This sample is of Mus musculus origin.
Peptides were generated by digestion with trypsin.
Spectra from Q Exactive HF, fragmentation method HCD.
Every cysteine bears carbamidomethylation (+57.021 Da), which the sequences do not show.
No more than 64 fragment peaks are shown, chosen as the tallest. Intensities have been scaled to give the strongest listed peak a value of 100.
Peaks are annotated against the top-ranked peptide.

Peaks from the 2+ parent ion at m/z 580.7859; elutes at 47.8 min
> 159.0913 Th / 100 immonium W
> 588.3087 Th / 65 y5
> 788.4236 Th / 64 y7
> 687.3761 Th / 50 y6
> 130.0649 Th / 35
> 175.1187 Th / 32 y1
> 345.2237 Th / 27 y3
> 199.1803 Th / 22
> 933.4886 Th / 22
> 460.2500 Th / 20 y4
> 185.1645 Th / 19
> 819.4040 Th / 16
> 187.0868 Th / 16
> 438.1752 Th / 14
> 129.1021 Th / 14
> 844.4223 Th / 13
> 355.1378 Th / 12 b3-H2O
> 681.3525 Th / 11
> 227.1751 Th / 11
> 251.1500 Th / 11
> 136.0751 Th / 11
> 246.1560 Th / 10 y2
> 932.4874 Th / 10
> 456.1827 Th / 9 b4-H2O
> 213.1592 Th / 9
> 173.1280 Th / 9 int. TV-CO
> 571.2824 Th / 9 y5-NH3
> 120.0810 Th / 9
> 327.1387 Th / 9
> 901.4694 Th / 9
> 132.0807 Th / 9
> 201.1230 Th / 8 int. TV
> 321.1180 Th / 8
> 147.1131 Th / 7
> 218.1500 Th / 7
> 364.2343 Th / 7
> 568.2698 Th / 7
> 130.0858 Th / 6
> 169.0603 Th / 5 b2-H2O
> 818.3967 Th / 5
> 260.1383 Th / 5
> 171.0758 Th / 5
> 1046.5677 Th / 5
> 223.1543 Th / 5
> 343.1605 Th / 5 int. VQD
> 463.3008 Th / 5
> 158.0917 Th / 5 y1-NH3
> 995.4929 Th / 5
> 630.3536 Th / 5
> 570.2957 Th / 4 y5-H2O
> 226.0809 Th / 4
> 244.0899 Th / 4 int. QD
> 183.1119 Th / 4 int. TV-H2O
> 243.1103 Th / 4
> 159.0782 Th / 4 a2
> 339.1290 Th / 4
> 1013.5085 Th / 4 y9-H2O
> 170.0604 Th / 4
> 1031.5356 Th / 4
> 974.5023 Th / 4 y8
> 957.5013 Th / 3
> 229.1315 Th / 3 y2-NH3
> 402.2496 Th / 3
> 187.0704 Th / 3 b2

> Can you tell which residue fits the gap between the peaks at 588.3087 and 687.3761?
The peaks are 99.0674 apart, matching valine (V) with residue mass 99.0684.

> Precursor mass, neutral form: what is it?
1159.557 Da, where the mass equals 2 times (m/z − 1.00728).

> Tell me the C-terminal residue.
It is arginine (R).

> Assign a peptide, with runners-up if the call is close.
EGWTVQDVAR [high]

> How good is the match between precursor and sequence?
The error is -4.3 ppm relative to the theoretical m/z of 580.7884.

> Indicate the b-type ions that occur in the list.
b2.